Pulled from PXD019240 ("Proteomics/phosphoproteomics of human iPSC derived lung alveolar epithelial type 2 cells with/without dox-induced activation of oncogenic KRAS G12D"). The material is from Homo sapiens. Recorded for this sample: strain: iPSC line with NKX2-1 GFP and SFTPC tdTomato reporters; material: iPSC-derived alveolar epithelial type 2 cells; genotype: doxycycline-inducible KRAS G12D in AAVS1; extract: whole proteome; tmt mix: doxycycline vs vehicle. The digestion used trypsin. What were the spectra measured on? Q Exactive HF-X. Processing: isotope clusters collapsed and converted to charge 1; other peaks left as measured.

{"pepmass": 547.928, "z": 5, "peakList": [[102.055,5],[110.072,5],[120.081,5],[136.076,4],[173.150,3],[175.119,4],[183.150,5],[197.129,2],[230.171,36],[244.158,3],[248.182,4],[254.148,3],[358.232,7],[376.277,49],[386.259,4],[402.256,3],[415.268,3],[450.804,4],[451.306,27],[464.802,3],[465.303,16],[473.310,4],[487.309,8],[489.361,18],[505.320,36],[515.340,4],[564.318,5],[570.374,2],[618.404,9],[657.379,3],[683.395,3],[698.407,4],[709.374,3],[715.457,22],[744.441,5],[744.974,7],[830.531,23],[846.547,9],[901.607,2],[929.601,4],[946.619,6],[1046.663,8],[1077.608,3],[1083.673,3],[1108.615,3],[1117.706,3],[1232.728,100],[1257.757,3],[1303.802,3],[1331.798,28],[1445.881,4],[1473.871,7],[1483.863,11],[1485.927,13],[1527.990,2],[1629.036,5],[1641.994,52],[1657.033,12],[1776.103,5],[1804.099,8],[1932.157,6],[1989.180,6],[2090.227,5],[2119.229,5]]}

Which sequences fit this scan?
[+229.1629]-GAVELK[+229.1629]K[+229.1629]NEFQGELEK[+229.1629]
Assignment confidence: almost certain, 99%

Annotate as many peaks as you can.
376.28 [y1+ +K[+229.1629]] | 505.32 [y2+ +E] | 618.40 [y3+ +L] | 358.23 [b2+ +[+229.1629]-GA] | 1527.99 [b8+] | 1657.03 [b9+ +E] | 1804.10 [b10+ +F] | 1932.16 [b11+ +Q] | 1989.18 [b12+ +G] | 744.44 [b14+++ +EL] | 487.31 [y2-H2O+] | 244.16 [y2-H2O++] | 1629.04 [a9+] | 1776.10 [a10+] | 102.06 [immonium E] | 120.08 [immonium F] | 230.17 [tag ion]

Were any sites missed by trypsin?
Missed sites: 2, after K6 and K7.